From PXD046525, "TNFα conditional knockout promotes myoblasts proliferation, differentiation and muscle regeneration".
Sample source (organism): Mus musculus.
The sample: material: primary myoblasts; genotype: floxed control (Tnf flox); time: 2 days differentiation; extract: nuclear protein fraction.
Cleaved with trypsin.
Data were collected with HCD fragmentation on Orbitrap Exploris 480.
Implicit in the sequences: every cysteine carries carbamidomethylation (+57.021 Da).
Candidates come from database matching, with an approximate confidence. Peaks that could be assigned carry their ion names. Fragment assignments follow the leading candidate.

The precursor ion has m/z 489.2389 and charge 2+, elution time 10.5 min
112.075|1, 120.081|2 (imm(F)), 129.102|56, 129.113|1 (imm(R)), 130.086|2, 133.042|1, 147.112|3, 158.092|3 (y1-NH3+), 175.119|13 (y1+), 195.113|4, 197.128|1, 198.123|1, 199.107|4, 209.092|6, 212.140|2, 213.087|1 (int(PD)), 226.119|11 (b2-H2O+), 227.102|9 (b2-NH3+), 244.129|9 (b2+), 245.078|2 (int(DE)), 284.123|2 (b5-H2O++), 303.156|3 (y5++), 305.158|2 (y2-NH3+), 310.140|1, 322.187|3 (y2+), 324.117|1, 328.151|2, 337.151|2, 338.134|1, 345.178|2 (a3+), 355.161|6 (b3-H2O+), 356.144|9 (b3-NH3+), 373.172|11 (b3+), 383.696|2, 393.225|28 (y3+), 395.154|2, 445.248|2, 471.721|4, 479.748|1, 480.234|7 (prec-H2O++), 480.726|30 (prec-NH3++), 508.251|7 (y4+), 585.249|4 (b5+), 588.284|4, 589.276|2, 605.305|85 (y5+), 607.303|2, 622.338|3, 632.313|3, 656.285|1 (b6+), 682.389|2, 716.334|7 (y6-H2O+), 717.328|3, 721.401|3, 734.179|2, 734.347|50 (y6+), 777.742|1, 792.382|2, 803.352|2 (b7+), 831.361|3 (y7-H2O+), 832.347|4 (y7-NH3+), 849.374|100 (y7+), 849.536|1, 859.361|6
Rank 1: KDEPDAFR
Chance of being right: 0.99
Chemical formula: C42H64N12O15 | Theoretical neutral mass: 976.4614 Da | Matched intensity: 76% | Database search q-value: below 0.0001 | Taxon: Mus musculus | Order not shown by the fragments: none